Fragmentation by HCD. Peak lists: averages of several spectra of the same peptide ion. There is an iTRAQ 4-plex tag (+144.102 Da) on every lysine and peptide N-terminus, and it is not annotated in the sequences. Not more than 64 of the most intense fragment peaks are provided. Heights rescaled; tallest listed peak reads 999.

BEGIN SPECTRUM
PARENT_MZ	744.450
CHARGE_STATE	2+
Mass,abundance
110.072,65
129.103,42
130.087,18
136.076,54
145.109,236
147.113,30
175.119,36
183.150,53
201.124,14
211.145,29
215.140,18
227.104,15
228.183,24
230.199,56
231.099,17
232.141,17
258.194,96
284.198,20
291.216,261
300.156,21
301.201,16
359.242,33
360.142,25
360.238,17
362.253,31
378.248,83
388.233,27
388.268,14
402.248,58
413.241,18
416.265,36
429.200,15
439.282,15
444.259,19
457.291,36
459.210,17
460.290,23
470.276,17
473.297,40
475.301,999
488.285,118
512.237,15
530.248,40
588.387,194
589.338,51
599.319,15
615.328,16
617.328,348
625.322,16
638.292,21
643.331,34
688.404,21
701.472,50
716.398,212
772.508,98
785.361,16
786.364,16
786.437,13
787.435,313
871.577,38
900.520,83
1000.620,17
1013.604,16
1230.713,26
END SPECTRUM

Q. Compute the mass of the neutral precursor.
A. Applying (m/z − 1.00728) × 2 yields 1486.885 Da.

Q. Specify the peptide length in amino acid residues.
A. The peptide has 11 residues.

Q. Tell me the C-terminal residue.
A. Residue: lysine (K).

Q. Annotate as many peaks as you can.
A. 291.216 [y1], 378.248 [y2], 475.301 [y3], 588.387 [y4], 701.472 [y5], 772.508 [y6], 871.577 [y7], 1000.620 [y8], 1230.713 [y10], 258.194 [b1], 359.242 [b2], 488.285 [b3], 617.328 [b4], 716.398 [b5], 787.435 [b6], 900.520 [b7], 1013.604 [b8], 360.238 [y2-H2O], 457.291 [y3-H2O], 470.276 [b3-H2O], 599.319 [b4-H2O], 230.199 [a1], 460.290 [a3], 589.338 [a4], 688.404 [a5], 183.150 [IP-CO internal], 211.145 [IP internal], 231.099 [TE internal], 284.198 [VAI internal], 300.156 [EVA internal], 360.142 [TEE internal], 413.241 [EVAI internal], 429.200 [EEVA internal], 459.210 [TEEV internal], 145.109 [tag ion]

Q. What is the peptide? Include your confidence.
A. ITEEVAIIPSK - 0.99

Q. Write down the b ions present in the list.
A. b1, b2, b3, b4, b5, b6, b7 and b8.

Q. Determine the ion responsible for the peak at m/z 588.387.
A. That peak, m/z 588.387, is y4: the last 4 residues (IPSK), charge 1+.

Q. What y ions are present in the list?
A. y1, y2, y3, y4, y5, y6, y7, y8 and y10.